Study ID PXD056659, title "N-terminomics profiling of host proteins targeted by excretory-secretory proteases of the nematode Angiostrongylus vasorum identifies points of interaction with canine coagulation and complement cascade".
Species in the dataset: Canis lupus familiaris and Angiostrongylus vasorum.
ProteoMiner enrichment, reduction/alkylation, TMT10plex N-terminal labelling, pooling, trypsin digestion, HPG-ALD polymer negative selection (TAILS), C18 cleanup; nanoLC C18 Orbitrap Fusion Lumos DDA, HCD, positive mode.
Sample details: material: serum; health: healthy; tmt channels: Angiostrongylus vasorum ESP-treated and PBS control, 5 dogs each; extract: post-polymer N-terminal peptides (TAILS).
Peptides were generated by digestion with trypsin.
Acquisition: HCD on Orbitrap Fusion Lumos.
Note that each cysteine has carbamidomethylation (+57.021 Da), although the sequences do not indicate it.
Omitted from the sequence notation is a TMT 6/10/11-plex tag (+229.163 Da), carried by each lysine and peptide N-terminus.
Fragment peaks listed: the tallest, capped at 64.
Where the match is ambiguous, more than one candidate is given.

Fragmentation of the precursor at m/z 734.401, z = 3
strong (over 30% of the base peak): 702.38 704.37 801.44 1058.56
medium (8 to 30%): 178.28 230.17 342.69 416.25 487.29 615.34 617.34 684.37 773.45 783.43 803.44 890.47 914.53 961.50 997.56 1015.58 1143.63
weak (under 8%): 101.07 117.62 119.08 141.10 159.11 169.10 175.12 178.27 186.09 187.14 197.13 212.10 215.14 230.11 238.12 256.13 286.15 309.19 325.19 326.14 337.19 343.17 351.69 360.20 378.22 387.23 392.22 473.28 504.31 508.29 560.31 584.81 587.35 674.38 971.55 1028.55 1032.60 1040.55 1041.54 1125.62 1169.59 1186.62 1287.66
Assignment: WAQSVLTQPASVSGSLGQR
Chance of being right: 0.99
Elemental formula: C93[13C]4H158N27[15N]O30
Monoisotopic mass: 2200.1803 Da
Share of listed intensity explained: 88%
Cleavages seen: 17 of 18
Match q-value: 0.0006
Observed mass: 2200.181 Da
Peaks accounted for:
* 101.07 = immonium Q
* 141.10 = internal PA-CO
* 169.10 = internal PA
* 175.12 = y1
* 186.09 = internal GQ
* 187.14 = internal LT-CO
* 197.13 = internal LT-H2O
* 212.10 = internal TQ-H2O
* 215.14 = internal LT
* 230.11 = internal TQ
* 230.17 = whole tag
* 238.12 = internal PAS-H2O
* 256.13 = internal PAS
* 286.15 = y2-NH3
* 343.17 = y3-NH3
* 360.20 = y3
* 416.25 = b1
* 473.28 = y4
* 487.29 = b2
* 560.31 = y5
* 584.81 = y12-H2O(2+)
* 587.35 = a3
* 615.34 = b3
* 617.34 = y6
* 674.38 = a4
* 684.37 = b4-H2O
* 702.38 = b4
* 704.37 = y7
* 773.45 = a5
* 783.43 = b5-H2O
* 801.44 = b5
* 803.44 = y8
* 890.47 = y9
* 914.53 = b6
* 961.50 = y10
* 997.56 = b7-H2O
* 1015.58 = b7
* 1040.55 = y11-H2O
* 1041.54 = y11-NH3
* 1058.56 = y11
* 1125.62 = b8-H2O
* 1143.63 = b8
* 1169.59 = y12-NH3
* 1186.62 = y12
* 1287.66 = y13